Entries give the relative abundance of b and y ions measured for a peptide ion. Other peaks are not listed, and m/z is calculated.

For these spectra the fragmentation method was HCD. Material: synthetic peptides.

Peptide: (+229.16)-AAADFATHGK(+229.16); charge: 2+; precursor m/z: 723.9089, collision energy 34
m/z: 301.207 rel: 32 label: b1+
m/z: 372.244 rel: 27 label: b2+
m/z: 376.276 rel: 23 label: y1+
m/z: 433.297 rel: 65 label: y2+
m/z: 443.282 rel: 20 label: b3+
m/z: 558.308 rel: 100 label: b4+
m/z: 570.356 rel: 45 label: y3+
m/z: 671.404 rel: 30 label: y4+
m/z: 705.377 rel: 29 label: b5+
m/z: 742.441 rel: 19 label: y5+
m/z: 776.414 rel: 26 label: b6+
m/z: 877.462 rel: 28 label: b7+
m/z: 889.509 rel: 56 label: y6+
m/z: 1004.536 rel: 24 label: y7+
m/z: 1014.521 rel: 20 label: b8+
m/z: 1146.610 rel: 23 label: y9+

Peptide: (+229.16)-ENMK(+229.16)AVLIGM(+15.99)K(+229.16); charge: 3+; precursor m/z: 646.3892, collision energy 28
m/z: 376.276 rel: 9 label: y1+
m/z: 481.281 rel: 9 label: b4++
m/z: 516.799 rel: 18 label: b5++
m/z: 566.333 rel: 64 label: b6++
m/z: 580.333 rel: 27 label: y3+
m/z: 622.875 rel: 100 label: b7++
m/z: 679.418 rel: 55 label: b8++
m/z: 693.417 rel: 18 label: y4+
m/z: 707.928 rel: 18 label: b9++

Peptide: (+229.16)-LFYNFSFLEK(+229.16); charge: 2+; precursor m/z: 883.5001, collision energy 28
m/z: 343.254 rel: 100 label: b1+
m/z: 376.276 rel: 87 label: y1+
m/z: 490.323 rel: 70 label: b2+
m/z: 505.318 rel: 36 label: y2+
m/z: 618.402 rel: 33 label: y3+
m/z: 653.386 rel: 48 label: b3+
m/z: 765.471 rel: 24 label: y4+
m/z: 767.429 rel: 35 label: b4+
m/z: 852.503 rel: 48 label: y5+
m/z: 914.497 rel: 40 label: b5+
m/z: 999.571 rel: 23 label: y6+
m/z: 1001.529 rel: 16 label: b6+
m/z: 1113.614 rel: 34 label: y7+
m/z: 1148.598 rel: 17 label: b7+
m/z: 1261.682 rel: 13 label: b8+
m/z: 1276.677 rel: 25 label: y8+
m/z: 1390.724 rel: 17 label: b9+
m/z: 1423.746 rel: 25 label: y9+

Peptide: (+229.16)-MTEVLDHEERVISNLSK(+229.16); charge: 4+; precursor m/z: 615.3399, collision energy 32
m/z: 232.158 rel: 2 label: y2++
m/z: 288.700 rel: 2 label: y3++
m/z: 361.211 rel: 7 label: b1+
m/z: 376.276 rel: 46 label: y1+
m/z: 462.258 rel: 8 label: b2+
m/z: 463.308 rel: 100 label: y2+
m/z: 490.580 rel: 17 label: b10+++
m/z: 514.293 rel: 21 label: y11+++
m/z: 523.603 rel: 7 label: b11+++
m/z: 528.273 rel: 8 label: b7++
m/z: 552.635 rel: 4 label: y12+++
m/z: 561.298 rel: 5 label: b12+++
m/z: 573.364 rel: 6 label: y8++
m/z: 576.392 rel: 19 label: y3+
m/z: 590.308 rel: 13 label: b13+++
m/z: 591.301 rel: 72 label: b3+
m/z: 592.795 rel: 5 label: b8++
m/z: 628.323 rel: 16 label: b14+++
m/z: 637.885 rel: 23 label: y9++
m/z: 666.017 rel: 3 label: b15+++
m/z: 690.369 rel: 50 label: b4+
m/z: 702.406 rel: 40 label: y10++
m/z: 735.366 rel: 8 label: b10++
m/z: 770.936 rel: 42 label: y11++
m/z: 777.467 rel: 16 label: y5+
m/z: 784.901 rel: 10 label: b11++
m/z: 803.453 rel: 13 label: b5+
m/z: 828.449 rel: 40 label: y12++
m/z: 841.443 rel: 6 label: b12++
m/z: 884.991 rel: 17 label: y13++
m/z: 890.551 rel: 3 label: y6+
m/z: 918.480 rel: 48 label: b6+
m/z: 941.980 rel: 36 label: b14++
m/z: 989.619 rel: 2 label: y7+
m/z: 998.522 rel: 3 label: b15++
m/z: 1049.571 rel: 2 label: y16++
m/z: 1184.582 rel: 2 label: b8+

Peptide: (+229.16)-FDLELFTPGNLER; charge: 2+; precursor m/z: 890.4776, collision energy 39
m/z: 175.119 rel: 82 label: y1+
m/z: 304.162 rel: 7 label: y2+
m/z: 377.239 rel: 26 label: b1+
m/z: 417.246 rel: 6 label: y3+
m/z: 492.266 rel: 100 label: b2+
m/z: 531.289 rel: 2 label: y4+
m/z: 588.310 rel: 3 label: y5+
m/z: 605.350 rel: 15 label: b3+
m/z: 685.363 rel: 22 label: y6+
m/z: 734.392 rel: 44 label: b4+
m/z: 786.410 rel: 7 label: y7+
m/z: 847.476 rel: 26 label: b5+
m/z: 933.479 rel: 9 label: y8+
m/z: 994.545 rel: 15 label: b6+
m/z: 1046.563 rel: 13 label: y9+
m/z: 1095.592 rel: 10 label: b7+
m/z: 1175.605 rel: 6 label: y10+
m/z: 1288.690 rel: 14 label: y11+
m/z: 1403.717 rel: 4 label: y12+

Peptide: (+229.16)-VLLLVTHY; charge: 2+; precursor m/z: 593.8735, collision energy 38
m/z: 319.140 rel: 63 label: y2+
m/z: 329.239 rel: 20 label: b1+
m/z: 420.188 rel: 18 label: y3+
m/z: 442.323 rel: 32 label: b2+
m/z: 503.337 rel: 5 label: b7++
m/z: 519.256 rel: 2 label: y4+
m/z: 555.407 rel: 81 label: b3+
m/z: 632.340 rel: 1 label: y5+
m/z: 668.491 rel: 100 label: b4+
m/z: 767.559 rel: 59 label: b5+
m/z: 868.607 rel: 39 label: b6+

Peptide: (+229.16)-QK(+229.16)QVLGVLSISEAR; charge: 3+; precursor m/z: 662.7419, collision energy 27
m/z: 175.119 rel: 18 label: y1+
m/z: 246.156 rel: 100 label: y2+
m/z: 358.247 rel: 9 label: b2++
m/z: 422.276 rel: 36 label: b3++
m/z: 471.810 rel: 82 label: b4++
m/z: 528.352 rel: 91 label: b5++
m/z: 556.863 rel: 36 label: b6++
m/z: 606.397 rel: 82 label: b7++
m/z: 706.456 rel: 36 label: b9++
m/z: 762.997 rel: 9 label: b10++
m/z: 775.431 rel: 27 label: y7+
m/z: 806.514 rel: 18 label: b11++
m/z: 871.035 rel: 55 label: b12++
m/z: 931.521 rel: 27 label: y9+
m/z: 1044.605 rel: 18 label: y10+

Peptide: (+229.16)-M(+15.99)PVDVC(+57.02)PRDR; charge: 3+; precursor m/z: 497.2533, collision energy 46
m/z: 175.119 rel: 100 label: y1+
m/z: 272.154 rel: 19 label: y4++
m/z: 290.146 rel: 19 label: y2+
m/z: 352.169 rel: 26 label: y5++
m/z: 377.206 rel: 27 label: b1+
m/z: 401.703 rel: 94 label: y6++
m/z: 459.217 rel: 6 label: y7++
m/z: 508.751 rel: 7 label: y8++
m/z: 543.300 rel: 12 label: y4+
m/z: 557.277 rel: 35 label: y9++
m/z: 688.354 rel: 7 label: b4+
m/z: 703.330 rel: 7 label: y5+
m/z: 802.399 rel: 5 label: y6+
m/z: 917.426 rel: 5 label: y7+

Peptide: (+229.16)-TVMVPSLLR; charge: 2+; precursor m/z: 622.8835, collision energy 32
m/z: 175.119 rel: 85 label: y1+
m/z: 288.203 rel: 100 label: y2+
m/z: 331.218 rel: 19 label: b1+
m/z: 430.286 rel: 14 label: b2+
m/z: 561.327 rel: 30 label: b3+
m/z: 585.372 rel: 21 label: y5+
m/z: 660.395 rel: 60 label: b4+
m/z: 684.440 rel: 9 label: y6+
m/z: 815.481 rel: 25 label: y7+
m/z: 844.480 rel: 28 label: b6+
m/z: 914.549 rel: 33 label: y8+
m/z: 957.564 rel: 67 label: b7+
m/z: 1070.648 rel: 36 label: b8+

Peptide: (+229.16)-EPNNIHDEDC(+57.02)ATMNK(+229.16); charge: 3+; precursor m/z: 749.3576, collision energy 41
m/z: 359.213 rel: 48 label: b1+
m/z: 376.276 rel: 29 label: y1+
m/z: 456.266 rel: 3 label: b2+
m/z: 467.751 rel: 10 label: b6++
m/z: 490.319 rel: 35 label: y2+
m/z: 525.264 rel: 26 label: b7++
m/z: 570.308 rel: 24 label: b3+
m/z: 589.786 rel: 9 label: b8++
m/z: 621.359 rel: 28 label: y3+
m/z: 647.299 rel: 19 label: b9++
m/z: 684.351 rel: 100 label: b4+
m/z: 722.407 rel: 25 label: y4+
m/z: 727.314 rel: 8 label: b10++
m/z: 762.833 rel: 3 label: b11++
m/z: 793.444 rel: 15 label: y5+
m/z: 797.435 rel: 46 label: b5+
m/z: 934.494 rel: 5 label: b6+
m/z: 953.475 rel: 11 label: y6+
m/z: 1049.521 rel: 3 label: b7+
m/z: 1068.502 rel: 5 label: y7+
m/z: 1197.544 rel: 5 label: y8+
m/z: 1312.571 rel: 4 label: y9+

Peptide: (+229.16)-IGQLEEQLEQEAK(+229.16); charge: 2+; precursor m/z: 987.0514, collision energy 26
m/z: 343.254 rel: 50 label: b1+
m/z: 376.276 rel: 100 label: y1+
m/z: 447.313 rel: 100 label: y2+
m/z: 704.414 rel: 50 label: y4+
m/z: 770.461 rel: 50 label: b5+
m/z: 1269.689 rel: 50 label: b9+
m/z: 1526.790 rel: 50 label: b11+
m/z: 1630.849 rel: 50 label: y12+

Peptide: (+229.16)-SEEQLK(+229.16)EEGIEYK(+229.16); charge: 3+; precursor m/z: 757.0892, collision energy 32
m/z: 376.276 rel: 67 label: y1+
m/z: 539.339 rel: 67 label: y2+
m/z: 587.348 rel: 67 label: b6++
m/z: 651.869 rel: 67 label: b7++
m/z: 668.382 rel: 33 label: y3+
m/z: 716.390 rel: 100 label: b8++
m/z: 744.901 rel: 33 label: b9++
m/z: 801.443 rel: 33 label: b10++
m/z: 838.487 rel: 67 label: y5+
m/z: 865.964 rel: 67 label: b11++
m/z: 912.511 rel: 33 label: y11++
m/z: 967.530 rel: 33 label: y6+

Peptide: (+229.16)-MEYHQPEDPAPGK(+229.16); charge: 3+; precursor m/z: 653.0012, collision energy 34
m/z: 265.679 rel: 6 label: y3++
m/z: 376.276 rel: 3 label: y1+
m/z: 395.691 rel: 5 label: b4++
m/z: 433.297 rel: 3 label: y2+
m/z: 459.721 rel: 15 label: b5++
m/z: 490.253 rel: 4 label: b2+
m/z: 520.285 rel: 3 label: y8++
m/z: 530.350 rel: 24 label: y3+
m/z: 572.768 rel: 2 label: b7++
m/z: 601.387 rel: 2 label: y4+
m/z: 630.282 rel: 14 label: b8++
m/z: 652.843 rel: 100 label: y10++
m/z: 653.317 rel: 65 label: b3+
m/z: 678.808 rel: 1 label: b9++
m/z: 698.440 rel: 19 label: y5+
m/z: 790.376 rel: 10 label: b4+
m/z: 813.467 rel: 2 label: y6+
m/z: 918.434 rel: 9 label: b5+
m/z: 1039.562 rel: 5 label: y8+
m/z: 1259.556 rel: 2 label: b8+